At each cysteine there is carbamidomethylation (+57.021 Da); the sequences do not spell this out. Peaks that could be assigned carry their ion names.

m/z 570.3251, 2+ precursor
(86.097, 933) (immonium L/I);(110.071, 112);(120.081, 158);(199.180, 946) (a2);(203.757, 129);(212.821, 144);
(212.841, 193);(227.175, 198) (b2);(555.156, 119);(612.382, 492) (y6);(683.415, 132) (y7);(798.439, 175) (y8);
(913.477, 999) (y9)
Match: LLDDAGLVAPR
Estimated probability: 90%
Formula: C50H86N14O16
Precursor error: +0.9 ppm
Explained intensity: 82%
Backbone bonds with an ion: 4 of 10
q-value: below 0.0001
Neutral mass: 1138.636 Da
Order not fixed by the main ion series: G6-R11

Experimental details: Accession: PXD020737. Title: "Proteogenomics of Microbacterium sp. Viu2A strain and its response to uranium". The analysed material came from Microbacterium sp. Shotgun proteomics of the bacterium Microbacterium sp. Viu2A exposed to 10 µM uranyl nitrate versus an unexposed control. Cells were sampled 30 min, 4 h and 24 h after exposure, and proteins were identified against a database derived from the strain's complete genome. Recorded for this sample: strain: Viu2A. Protease: trypsin. Instrument: Q Exactive HF.